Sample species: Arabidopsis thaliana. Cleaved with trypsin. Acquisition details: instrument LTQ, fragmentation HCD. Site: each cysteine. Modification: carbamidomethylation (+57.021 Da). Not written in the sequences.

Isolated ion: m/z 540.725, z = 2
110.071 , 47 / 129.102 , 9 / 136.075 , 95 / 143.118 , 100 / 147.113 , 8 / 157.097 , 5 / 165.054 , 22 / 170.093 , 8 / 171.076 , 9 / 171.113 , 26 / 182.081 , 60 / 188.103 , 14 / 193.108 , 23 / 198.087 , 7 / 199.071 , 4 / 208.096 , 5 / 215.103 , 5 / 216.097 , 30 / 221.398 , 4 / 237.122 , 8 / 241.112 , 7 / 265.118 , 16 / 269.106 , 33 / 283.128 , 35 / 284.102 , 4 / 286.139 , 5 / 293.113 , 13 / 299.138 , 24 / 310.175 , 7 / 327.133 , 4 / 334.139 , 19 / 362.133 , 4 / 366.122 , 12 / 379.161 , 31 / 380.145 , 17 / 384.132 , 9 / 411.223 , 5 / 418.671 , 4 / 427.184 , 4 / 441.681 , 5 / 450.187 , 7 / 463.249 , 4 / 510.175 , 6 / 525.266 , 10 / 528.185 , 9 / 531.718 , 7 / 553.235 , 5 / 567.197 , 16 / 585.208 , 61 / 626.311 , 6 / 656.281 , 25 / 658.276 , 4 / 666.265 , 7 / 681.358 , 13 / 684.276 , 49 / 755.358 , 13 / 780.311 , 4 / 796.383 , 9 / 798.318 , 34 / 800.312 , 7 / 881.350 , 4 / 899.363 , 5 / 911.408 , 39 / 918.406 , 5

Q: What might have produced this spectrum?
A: {"HMDGSGVNTY": "99%"}

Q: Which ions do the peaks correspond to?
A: immonium H at 110.071; int(GV-CO) at 129.102; immonium Y at 136.075; int(GV) at 157.097; y1 at 182.081; int(NT-CO) at 188.103; int(NT-H2O) at 198.087; int(NT) at 216.097; a2 at 241.112; y2-H2O at 265.118; b2 at 269.106; y2 at 283.128; b6-H2O++ at 284.102; b3-H2O at 366.122; y3-H2O at 379.161; y3-NH3 at 380.145; b3 at 384.132; b9++ at 450.187; b5-H2O at 510.175; b5 at 528.185; p-H2O++ at 531.718; b6-H2O at 567.197; b6 at 585.208; a7 at 656.281; b7-H2O at 666.265; b7 at 684.276; b8-H2O at 780.311; b8 at 798.318; b9-H2O at 881.350; b9 at 899.363

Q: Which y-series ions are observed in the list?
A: y1 and y2.